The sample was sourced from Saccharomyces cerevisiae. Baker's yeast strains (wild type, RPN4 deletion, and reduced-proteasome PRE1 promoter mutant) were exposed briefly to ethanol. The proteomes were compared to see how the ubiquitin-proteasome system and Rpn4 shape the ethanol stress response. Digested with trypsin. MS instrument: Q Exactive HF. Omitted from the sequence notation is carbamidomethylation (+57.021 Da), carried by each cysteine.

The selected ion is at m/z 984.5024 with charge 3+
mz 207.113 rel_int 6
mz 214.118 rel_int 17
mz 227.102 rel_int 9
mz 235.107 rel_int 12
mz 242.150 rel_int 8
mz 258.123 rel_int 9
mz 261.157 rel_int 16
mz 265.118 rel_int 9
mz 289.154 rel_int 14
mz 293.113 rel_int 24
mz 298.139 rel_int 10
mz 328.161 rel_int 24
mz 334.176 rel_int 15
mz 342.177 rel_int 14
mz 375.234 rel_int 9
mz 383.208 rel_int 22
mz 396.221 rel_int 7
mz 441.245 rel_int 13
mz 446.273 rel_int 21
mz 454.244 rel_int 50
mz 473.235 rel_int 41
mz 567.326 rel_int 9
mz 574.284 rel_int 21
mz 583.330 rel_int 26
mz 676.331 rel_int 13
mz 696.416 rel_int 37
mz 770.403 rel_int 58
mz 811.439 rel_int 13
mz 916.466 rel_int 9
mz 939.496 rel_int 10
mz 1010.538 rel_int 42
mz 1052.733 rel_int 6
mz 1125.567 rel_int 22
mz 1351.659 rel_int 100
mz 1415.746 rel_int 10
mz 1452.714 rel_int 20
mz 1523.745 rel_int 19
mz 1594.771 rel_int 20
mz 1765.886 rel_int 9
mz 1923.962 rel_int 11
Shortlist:
  VAYEPVWAIGTGLAATPEDAQDIHASIR - 0.99
PTMs: none; Chemical formula: C132H203N35O42; Monoisotopic mass: 2950.4825 Da; Intensity explained: 68%; Neutral mass: 2950.485 Da; Cleavage: one end was not made by the enzyme; Stretches of unproven order: V1-Y3, E4-A8, I9-L13, P17-E18, S26-R28
Annotation:
m/z 207.113: internal-AY-CO
m/z 227.102: internal-EP
m/z 235.107: internal-AY
m/z 242.150: internal-AIG
m/z 258.123: internal-WA
m/z 265.118: internal-YE-CO
m/z 293.113: internal-YE
m/z 334.176: b3
m/z 375.234: y3
m/z 383.208: internal-PVW
m/z 446.273: y4
m/z 454.244: internal-PVWA
m/z 567.326: internal-PVWAI
m/z 583.330: y5
m/z 676.331: y12²⁺
m/z 696.416: y6
m/z 811.439: y7
m/z 916.466: b8
m/z 939.496: y8
m/z 1010.538: y9
m/z 1125.567: y10
m/z 1351.659: y12
m/z 1452.714: y13
m/z 1523.745: y14
m/z 1594.771: y15
m/z 1923.962: b19-H2O